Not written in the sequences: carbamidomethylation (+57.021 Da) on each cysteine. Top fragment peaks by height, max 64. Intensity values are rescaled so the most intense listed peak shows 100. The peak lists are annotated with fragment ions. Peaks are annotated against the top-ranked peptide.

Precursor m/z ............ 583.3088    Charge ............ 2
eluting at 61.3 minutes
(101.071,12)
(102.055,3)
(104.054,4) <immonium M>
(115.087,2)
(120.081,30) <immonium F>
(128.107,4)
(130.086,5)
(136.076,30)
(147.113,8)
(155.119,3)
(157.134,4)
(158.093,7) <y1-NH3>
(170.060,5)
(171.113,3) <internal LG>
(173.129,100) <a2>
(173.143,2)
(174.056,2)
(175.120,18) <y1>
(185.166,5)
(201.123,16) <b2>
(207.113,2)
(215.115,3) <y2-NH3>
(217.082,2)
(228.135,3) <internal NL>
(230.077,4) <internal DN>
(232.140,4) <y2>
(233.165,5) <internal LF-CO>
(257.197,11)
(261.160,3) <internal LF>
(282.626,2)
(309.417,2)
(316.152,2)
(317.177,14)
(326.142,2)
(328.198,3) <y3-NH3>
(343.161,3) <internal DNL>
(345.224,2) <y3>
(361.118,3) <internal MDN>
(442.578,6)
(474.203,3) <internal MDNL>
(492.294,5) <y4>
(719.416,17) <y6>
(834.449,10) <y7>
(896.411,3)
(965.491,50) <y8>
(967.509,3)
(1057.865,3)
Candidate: TVMDNLFLGR 99%
Modified residues: none | Theoretical neutral mass: 1164.5961 Da | Mass error: +5.9 ppm | Share of listed intensity explained: 68% | Observed mass: 1164.603 Da

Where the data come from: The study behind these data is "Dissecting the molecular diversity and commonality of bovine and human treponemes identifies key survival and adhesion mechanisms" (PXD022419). Conditions of this sample: organism: Treponema sp. T19; material: cell pellet. Protease used: trypsin. The experiment used Q Exactive as its mass spectrometer.